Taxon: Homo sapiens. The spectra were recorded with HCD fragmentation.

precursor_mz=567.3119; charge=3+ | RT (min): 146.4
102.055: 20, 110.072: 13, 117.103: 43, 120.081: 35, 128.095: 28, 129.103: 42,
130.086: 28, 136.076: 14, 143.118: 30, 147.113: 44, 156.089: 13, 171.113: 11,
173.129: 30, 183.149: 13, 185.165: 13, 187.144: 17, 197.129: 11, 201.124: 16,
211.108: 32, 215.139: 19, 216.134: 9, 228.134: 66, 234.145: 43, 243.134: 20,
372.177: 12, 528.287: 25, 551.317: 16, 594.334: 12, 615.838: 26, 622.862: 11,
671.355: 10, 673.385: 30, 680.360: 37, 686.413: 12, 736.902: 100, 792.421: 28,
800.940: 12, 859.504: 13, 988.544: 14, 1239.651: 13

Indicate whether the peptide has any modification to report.
No.

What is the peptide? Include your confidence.
VQLEELEAARDLVSK
Probability: 0.99

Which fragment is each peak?
102.055 imm(E) | 129.103 y1-H2O | 130.086 y1-NH3 | 147.113 y1 | 211.108 b2-NH3 | 215.139 y4-NH3(2+) | 216.134 y2-H2O | 228.134 b2 | 234.145 y2 | 243.134 int(LE) | 372.177 int(LEE) | 551.317 y10(2+) | 615.838 y11(2+) | 671.355 y12-H2O(2+) | 680.360 y12(2+) | 736.902 y13(2+) | 792.421 y14-NH3(2+) | 859.504 y8 | 988.544 y9

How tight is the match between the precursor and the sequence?
Taking 567.3123 as the calculated m/z, the error equals -0.8 ppm.

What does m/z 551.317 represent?
m/z: 551.317 | Ion: y10(2+) | Description: the last 10 residues (LEAARDLVSK), charge 2+